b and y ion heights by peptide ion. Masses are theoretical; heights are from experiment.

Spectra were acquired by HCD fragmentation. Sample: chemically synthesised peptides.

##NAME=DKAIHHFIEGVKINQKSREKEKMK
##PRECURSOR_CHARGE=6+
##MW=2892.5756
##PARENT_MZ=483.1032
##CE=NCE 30
│ Ion m/z │ height │ label │
│ 147.113 │ 624 │ y1 │
│ 244.129 │ 250 │ b2 │
│ 278.153 │ 250 │ y2 │
│ 283.158 │ 125 │ b5²⁺ │
│ 315.166 │ 125 │ b3 │
│ 351.688 │ 375 │ b6²⁺ │
│ 425.222 │ 624 │ b7²⁺ │
│ 428.250 │ 125 │ b4 │
│ 431.243 │ 125 │ y10³⁺ │
│ 459.254 │ 375 │ b12³⁺ │
│ 469.258 │ 250 │ y11³⁺ │
│ 474.768 │ 375 │ y7²⁺ │
│ 481.764 │ 500 │ b8²⁺ │
│ 506.952 │ 250 │ y12³⁺ │
│ 518.284 │ 874 │ y8²⁺ │
│ 535.291 │ 250 │ y4 │
│ 546.285 │ 624 │ b9²⁺ │
│ 549.651 │ 874 │ y13³⁺ │
│ 565.309 │ 749 │ b5 │
│ 574.796 │ 500 │ b10²⁺ │
│ 582.332 │ 375 │ y9²⁺ │
│ 601.680 │ 874 │ y15³⁺ │
│ 624.330 │ 125 │ b11²⁺ │
│ 644.695 │ 999 │ y16³⁺ │
│ 646.361 │ 250 │ y10²⁺ │
│ 682.389 │ 250 │ y17³⁺ │
│ 703.383 │ 375 │ y11²⁺ │
│ 759.925 │ 375 │ y12²⁺ │

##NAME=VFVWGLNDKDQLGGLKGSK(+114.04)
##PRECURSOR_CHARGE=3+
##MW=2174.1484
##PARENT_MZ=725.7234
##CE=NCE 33
│ Ion m/z │ height │ label │
│ 247.144 │ 999 │ b2 │
│ 261.156 │ 180 │ y1 │
│ 323.698 │ 20 │ y5²⁺ │
│ 346.213 │ 200 │ b3 │
│ 348.188 │ 100 │ y2 │
│ 405.209 │ 210 │ y3 │
│ 532.292 │ 60 │ b4 │
│ 533.304 │ 220 │ y4 │
│ 589.313 │ 20 │ b5 │
│ 622.852 │ 50 │ y11²⁺ │
│ 646.388 │ 90 │ y5 │
│ 680.365 │ 30 │ y12²⁺ │
│ 703.410 │ 180 │ y6 │
│ 708.370 │ 20 │ b12²⁺ │
│ 737.386 │ 150 │ y13²⁺ │
│ 760.431 │ 430 │ y7 │
│ 793.928 │ 190 │ y14²⁺ │
│ 822.439 │ 440 │ y15²⁺ │
│ 873.515 │ 140 │ y8 │
│ 915.479 │ 509 │ y16²⁺ │
│ 965.013 │ 220 │ y17²⁺ │
│ 1001.574 │ 50 │ y9 │
│ 1038.547 │ 40 │ y18²⁺ │
│ 1116.601 │ 100 │ y10 │
│ 1244.696 │ 40 │ y11 │
│ 1302.648 │ 40 │ b11 │
│ 1359.723 │ 30 │ y12 │
│ 1473.766 │ 40 │ y13 │

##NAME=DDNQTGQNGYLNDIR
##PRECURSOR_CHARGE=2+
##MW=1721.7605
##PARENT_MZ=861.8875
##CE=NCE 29
│ Ion m/z │ height │ label │
│ 175.119 │ 368 │ y1 │
│ 231.061 │ 105 │ b2 │
│ 288.203 │ 841 │ y2 │
│ 345.104 │ 105 │ b3 │
│ 403.230 │ 263 │ y3 │
│ 473.163 │ 263 │ b4 │
│ 517.273 │ 368 │ y4 │
│ 574.210 │ 263 │ b5 │
│ 630.357 │ 631 │ y5 │
│ 631.232 │ 105 │ b6 │
│ 793.420 │ 105 │ y6 │
│ 850.442 │ 631 │ y7 │
│ 964.485 │ 789 │ y8 │
│ 1092.543 │ 263 │ y9 │
│ 1149.565 │ 999 │ y10 │
│ 1250.612 │ 631 │ y11 │

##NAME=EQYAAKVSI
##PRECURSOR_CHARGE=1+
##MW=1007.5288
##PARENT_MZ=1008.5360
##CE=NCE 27
│ Ion m/z │ height │ label │
│ 258.108 │ 130 │ b2 │
│ 421.172 │ 120 │ b3 │
│ 446.297 │ 250 │ y4 │
│ 492.209 │ 200 │ b4 │
│ 517.334 │ 130 │ y5 │
│ 563.246 │ 370 │ b5 │
│ 588.372 │ 40 │ y6 │
│ 691.341 │ 180 │ b6 │
│ 751.435 │ 40 │ y7 │
│ 790.409 │ 999 │ b7 │
│ 877.441 │ 230 │ b8 │

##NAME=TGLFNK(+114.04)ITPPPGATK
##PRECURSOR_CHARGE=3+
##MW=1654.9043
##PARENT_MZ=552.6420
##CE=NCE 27
│ Ion m/z │ height │ label │
│ 147.113 │ 10 │ y1 │
│ 159.076 │ 60 │ b2 │
│ 272.160 │ 100 │ b3 │
│ 285.666 │ 40 │ y6²⁺ │
│ 334.192 │ 390 │ y7²⁺ │
│ 376.219 │ 20 │ y4 │
│ 384.716 │ 60 │ y8²⁺ │
│ 388.208 │ 50 │ b6²⁺ │
│ 419.229 │ 50 │ b4 │
│ 444.751 │ 30 │ b7²⁺ │
│ 473.272 │ 110 │ y5 │
│ 495.274 │ 130 │ b8²⁺ │
│ 533.272 │ 40 │ b5 │
│ 543.801 │ 30 │ b9²⁺ │
│ 570.325 │ 330 │ y6 │
│ 619.349 │ 20 │ y11²⁺ │
│ 667.377 │ 999 │ y7 │
│ 692.883 │ 40 │ y12²⁺ │
│ 749.425 │ 10 │ y13²⁺ │
│ 768.425 │ 330 │ y8 │
│ 775.410 │ 160 │ b6 │
│ 777.936 │ 20 │ y14²⁺ │
│ 881.509 │ 30 │ y9 │
│ 888.494 │ 100 │ b7 │
│ 989.541 │ 70 │ b8 │

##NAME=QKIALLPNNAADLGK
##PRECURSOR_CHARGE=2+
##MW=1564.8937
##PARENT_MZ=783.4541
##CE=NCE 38
│ Ion m/z │ height │ label │
│ 147.113 │ 370 │ y1 │
│ 204.134 │ 380 │ y2 │
│ 257.161 │ 170 │ b2 │
│ 317.218 │ 300 │ y3 │
│ 370.245 │ 440 │ b3 │
│ 432.245 │ 270 │ y4 │
│ 441.282 │ 90 │ b4 │
│ 503.282 │ 250 │ y5 │
│ 574.320 │ 140 │ y6 │
│ 688.362 │ 120 │ y7 │
│ 802.405 │ 120 │ y8 │
│ 899.458 │ 999 │ y9 │
│ 1012.542 │ 290 │ y10 │
│ 1125.626 │ 120 │ y11 │
│ 1196.663 │ 140 │ y12 │
│ 1309.747 │ 60 │ y13 │

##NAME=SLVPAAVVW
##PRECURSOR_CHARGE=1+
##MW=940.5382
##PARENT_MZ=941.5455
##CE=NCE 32
│ Ion m/z │ height │ label │
│ 201.123 │ 264 │ b2 │
│ 205.097 │ 113 │ y1 │
│ 300.192 │ 226 │ b3 │
│ 304.166 │ 151 │ y2 │
│ 397.245 │ 57 │ b4 │
│ 468.282 │ 94 │ b5 │
│ 539.319 │ 999 │ b6 │
│ 638.387 │ 603 │ b7 │
│ 642.361 │ 622 │ y6 │
│ 737.456 │ 113 │ b8 │

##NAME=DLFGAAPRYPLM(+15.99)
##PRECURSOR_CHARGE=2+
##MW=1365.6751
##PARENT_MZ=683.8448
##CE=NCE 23
│ Ion m/z │ height │ label │
│ 166.053 │ 120 │ y1 │
│ 229.118 │ 200 │ b2 │
│ 376.187 │ 230 │ b3 │
│ 396.707 │ 10 │ y6²⁺ │
│ 432.226 │ 20 │ y7²⁺ │
│ 433.208 │ 110 │ b4 │
│ 467.744 │ 20 │ y8²⁺ │
│ 496.255 │ 30 │ y9²⁺ │
│ 504.245 │ 230 │ b5 │
│ 539.253 │ 30 │ y4 │
│ 569.789 │ 420 │ y10²⁺ │
│ 575.282 │ 310 │ b6 │
│ 695.354 │ 20 │ y5 │
│ 792.407 │ 999 │ y6 │
│ 828.436 │ 20 │ b8 │
│ 863.444 │ 380 │ y7 │
│ 934.482 │ 120 │ y8 │
│ 991.500 │ 430 │ b9 │
│ 1138.571 │ 60 │ y10 │
│ 1201.636 │ 50 │ b11 │

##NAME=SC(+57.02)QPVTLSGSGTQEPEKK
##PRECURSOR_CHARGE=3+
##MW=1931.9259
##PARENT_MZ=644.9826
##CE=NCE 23
│ Ion m/z │ height │ label │
│ 248.070 │ 250 │ b2 │
│ 275.208 │ 10 │ y2 │
│ 376.129 │ 140 │ b3 │
│ 501.303 │ 10 │ y4 │
│ 574.283 │ 30 │ y11²⁺ │
│ 630.825 │ 20 │ y12²⁺ │
│ 681.349 │ 50 │ y13²⁺ │
│ 730.883 │ 30 │ y14²⁺ │
│ 779.410 │ 999 │ y15²⁺ │
│ 843.439 │ 460 │ y16²⁺ │

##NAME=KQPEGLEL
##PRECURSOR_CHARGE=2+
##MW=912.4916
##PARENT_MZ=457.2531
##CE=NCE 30
│ Ion m/z │ height │ label │
│ 132.102 │ 999 │ y1 │
│ 257.161 │ 130 │ b2 │
│ 261.145 │ 110 │ y2 │
│ 327.184 │ 20 │ b6²⁺ │
│ 483.256 │ 70 │ b4 │
│ 540.278 │ 430 │ b5 │
│ 653.362 │ 769 │ b6 │
│ 657.345 │ 240 │ y6 │
│ 782.404 │ 809 │ b7 │